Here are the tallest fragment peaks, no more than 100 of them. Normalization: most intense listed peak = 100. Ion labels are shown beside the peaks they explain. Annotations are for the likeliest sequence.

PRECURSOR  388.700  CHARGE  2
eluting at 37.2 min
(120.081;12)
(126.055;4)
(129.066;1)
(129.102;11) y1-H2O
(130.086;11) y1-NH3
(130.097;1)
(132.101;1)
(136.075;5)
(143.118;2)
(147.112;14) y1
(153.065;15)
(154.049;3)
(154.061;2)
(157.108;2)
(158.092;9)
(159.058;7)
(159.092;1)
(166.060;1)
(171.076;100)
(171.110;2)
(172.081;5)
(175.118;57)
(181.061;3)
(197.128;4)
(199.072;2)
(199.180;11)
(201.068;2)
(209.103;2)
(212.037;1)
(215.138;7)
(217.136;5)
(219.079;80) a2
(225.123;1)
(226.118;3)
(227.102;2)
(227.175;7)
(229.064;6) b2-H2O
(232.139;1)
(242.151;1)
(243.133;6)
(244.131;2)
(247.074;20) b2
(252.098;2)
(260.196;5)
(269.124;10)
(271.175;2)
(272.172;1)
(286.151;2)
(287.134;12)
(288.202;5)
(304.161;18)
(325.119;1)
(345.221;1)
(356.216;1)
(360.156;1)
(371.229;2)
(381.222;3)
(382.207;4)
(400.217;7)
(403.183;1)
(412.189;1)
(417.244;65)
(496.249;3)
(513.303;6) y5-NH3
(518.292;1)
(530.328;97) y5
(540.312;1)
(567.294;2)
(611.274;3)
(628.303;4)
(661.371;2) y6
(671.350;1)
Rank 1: DMASKPK, speculative
Observed mass: 775.385 Da

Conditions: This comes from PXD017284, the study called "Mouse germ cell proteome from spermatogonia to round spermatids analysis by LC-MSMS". The material is from Mus musculus. The sample: material: male germ cells; fraction: fraction 1. Proteolysis was carried out with trypsin. For these measurements the instrument was Q Exactive HF and fragmentation was done by HCD.